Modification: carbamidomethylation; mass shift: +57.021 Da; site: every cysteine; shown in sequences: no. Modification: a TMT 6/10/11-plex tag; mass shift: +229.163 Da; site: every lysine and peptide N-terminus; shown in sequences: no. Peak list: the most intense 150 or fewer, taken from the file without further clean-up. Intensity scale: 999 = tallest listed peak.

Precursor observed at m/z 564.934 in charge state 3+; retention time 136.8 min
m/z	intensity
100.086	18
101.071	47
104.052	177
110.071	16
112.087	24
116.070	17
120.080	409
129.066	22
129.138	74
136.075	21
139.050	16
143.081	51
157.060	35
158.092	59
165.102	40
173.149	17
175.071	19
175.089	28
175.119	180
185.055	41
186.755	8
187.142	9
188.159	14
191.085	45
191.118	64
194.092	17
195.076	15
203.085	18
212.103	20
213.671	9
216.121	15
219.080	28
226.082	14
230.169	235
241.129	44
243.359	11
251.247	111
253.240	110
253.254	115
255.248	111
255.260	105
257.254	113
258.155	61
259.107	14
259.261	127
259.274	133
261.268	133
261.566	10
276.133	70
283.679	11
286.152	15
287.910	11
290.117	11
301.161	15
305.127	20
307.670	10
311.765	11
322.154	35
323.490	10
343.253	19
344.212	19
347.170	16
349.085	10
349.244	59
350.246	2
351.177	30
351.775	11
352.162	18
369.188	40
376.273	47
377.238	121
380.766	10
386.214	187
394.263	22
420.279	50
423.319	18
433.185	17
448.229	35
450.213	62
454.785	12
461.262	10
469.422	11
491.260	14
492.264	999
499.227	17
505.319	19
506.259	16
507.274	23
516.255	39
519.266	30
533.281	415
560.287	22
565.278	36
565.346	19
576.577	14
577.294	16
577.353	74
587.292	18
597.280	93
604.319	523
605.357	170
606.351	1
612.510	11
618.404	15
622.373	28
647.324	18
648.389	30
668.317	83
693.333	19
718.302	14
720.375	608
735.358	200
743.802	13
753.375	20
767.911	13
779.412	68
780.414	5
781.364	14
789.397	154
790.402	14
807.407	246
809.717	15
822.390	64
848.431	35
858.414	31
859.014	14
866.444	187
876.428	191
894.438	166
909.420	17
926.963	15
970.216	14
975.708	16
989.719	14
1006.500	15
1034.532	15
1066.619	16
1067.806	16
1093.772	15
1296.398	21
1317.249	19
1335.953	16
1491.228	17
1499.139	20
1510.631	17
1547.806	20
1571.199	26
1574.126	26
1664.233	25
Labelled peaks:
- 101.071: immonium Q
- 104.052: immonium M
- 112.087: immonium R-NH3
- 120.080: immonium F
- 129.138: reporter ion
- 157.060: internal SS-H2O
- 158.092: y(1)-NH3
- 175.071: internal SS
- 175.089: internal MA-CO
- 175.119: y(1)
- 191.085: internal SM-CO
- 203.085: internal MA
- 219.080: internal SM
- 230.169: cleaved tag
- 258.155: y(2)-CH4SO
- 276.133: internal FQ
- 290.117: internal SMA
- 305.127: y(2)-NH3
- 322.154: y(2)
- 347.170: internal AFQ
- 349.244: a(1)
- 350.246: a(1) 13C
- 377.238: b(1)
- 386.214: y(3)-CH4SO
- 433.185: y(3)-NH3
- 450.213: y(3)
- 492.264: b(2)
- 533.281: y(4)-CH4SO
- 577.353: a(3)
- 597.280: y(4)
- 604.319: y(5)-CH4SO
- 668.317: y(5)
- 720.375: b(4)
- 735.358: y(6)-CH4SO
- 779.412: a(5)
- 780.414: a(5) 13C
- 789.397: b(5)-H2O
- 790.402: b(5)-H2O 13C
- 807.407: b(5)
- 822.390: y(7)-CH4SO
- 866.444: a(6)
- 876.428: b(6)-H2O
- 894.438: b(6)
- 909.420: y(8)-CH4SO
Matches:
- FDIDSSMAFQM(ox)R (prob. 99%)
Molecular formula: C70[13C]4H114N17[15N]O23S2
Monoisotopic mass: 1691.7850 Da
Intensity explained: 66%
Bond coverage: 10 of 11
From protein: Vitellogenin (MGAL_10B083961, A0A8B6F3S5)
Protein's organism: Mytilus galloprovincialis
Neutral mass: 1691.780 Da

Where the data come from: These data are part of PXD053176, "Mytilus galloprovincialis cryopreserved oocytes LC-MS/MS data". The sample was prepared from Mytilus galloprovincialis. Recorded for this sample: material: oocytes; multiplexed conditions: seawater control, DMSO 1.5 M, ethylene glycol 1.5 M, each cryoprotectant with flash freezing or monitored slow freezing; fraction: 5. The proteins had been digested by trypsin. Measured on LTQ Orbitrap Elite.